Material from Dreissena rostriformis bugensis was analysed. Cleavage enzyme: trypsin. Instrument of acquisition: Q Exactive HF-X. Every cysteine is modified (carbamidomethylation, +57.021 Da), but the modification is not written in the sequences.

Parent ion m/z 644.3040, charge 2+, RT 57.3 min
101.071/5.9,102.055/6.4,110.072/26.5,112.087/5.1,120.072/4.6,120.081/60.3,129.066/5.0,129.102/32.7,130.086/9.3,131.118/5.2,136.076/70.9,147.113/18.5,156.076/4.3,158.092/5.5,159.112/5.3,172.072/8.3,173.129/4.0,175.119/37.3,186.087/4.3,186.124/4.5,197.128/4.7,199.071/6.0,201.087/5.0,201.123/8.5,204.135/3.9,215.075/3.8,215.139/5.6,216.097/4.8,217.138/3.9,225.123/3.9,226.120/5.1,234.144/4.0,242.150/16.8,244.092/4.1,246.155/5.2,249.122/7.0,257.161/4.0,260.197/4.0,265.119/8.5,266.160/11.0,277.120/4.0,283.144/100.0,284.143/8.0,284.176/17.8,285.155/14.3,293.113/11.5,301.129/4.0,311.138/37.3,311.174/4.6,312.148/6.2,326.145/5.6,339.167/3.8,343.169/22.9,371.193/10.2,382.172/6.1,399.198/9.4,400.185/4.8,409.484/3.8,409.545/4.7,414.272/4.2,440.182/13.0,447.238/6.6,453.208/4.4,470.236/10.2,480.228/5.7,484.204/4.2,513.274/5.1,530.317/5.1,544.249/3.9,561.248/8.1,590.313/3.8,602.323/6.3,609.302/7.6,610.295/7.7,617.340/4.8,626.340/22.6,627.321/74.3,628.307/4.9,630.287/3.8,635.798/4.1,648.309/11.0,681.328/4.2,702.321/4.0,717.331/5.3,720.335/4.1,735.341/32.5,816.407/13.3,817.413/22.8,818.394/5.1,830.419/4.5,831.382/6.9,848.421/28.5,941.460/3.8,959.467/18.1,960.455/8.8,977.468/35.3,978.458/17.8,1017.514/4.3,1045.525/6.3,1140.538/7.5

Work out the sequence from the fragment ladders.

Precursor m/z = 644.3040, charge = 2+, neutral mass = 1286.593 Da.

y series read C-terminus first; origin at water plus a proton (19.018):
y1 147.113: +128.095 = K
y2 284.176: +137.063 = H
y3 447.238: +163.062 = Y
y5 648.309: +201.071 = tentatively N + S, order unknown
y6 735.341: +87.032 = S
y7 848.421: +113.080 = L/I
y8 977.468: +129.047 = E
y9 1140.538: +163.070 = Y
MH+ exceeds the last y ion by 147.06, corresponding to F

Reading from the N-terminal end, the b series starts at a proton (1.007):
b2 311.138: +310.131 = tentatively F + Y, order unknown
b3 440.182: +129.044 = E

What the steps support is FYELS(201.071 Da)YHK; they leave the rest open. L is written for L/I.

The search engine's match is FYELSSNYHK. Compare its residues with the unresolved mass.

The gap of 201.071 is SN, calculated 201.075.
The whole peptide comes to 1286.593 Da, against 1286.593 measured.

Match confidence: 99%
Peak assignments: imm(E) at 102.06, imm(H) at 110.07, imm(F) at 120.08, y1-H2O at 129.10, y1-NH3 at 130.09, imm(Y) at 136.08, y1 at 147.11, int LS-CO at 173.13, int LS at 201.12, int YE-CO at 265.12, y2-H2O at 266.16, a2 at 283.14, y2 at 284.18, int YE at 293.11, int YH at 301.13, b2 at 311.14, b3 at 440.18, y3 at 447.24, y8-H2O++ at 480.23, y4-NH3 at 544.25, p-NH3++ at 635.80, y5 at 648.31, y6-H2O at 717.33, y6 at 735.34, y7-H2O at 830.42, y7 at 848.42, y8-H2O at 959.47, y8-NH3 at 960.46, y8 at 977.47, y9 at 1140.54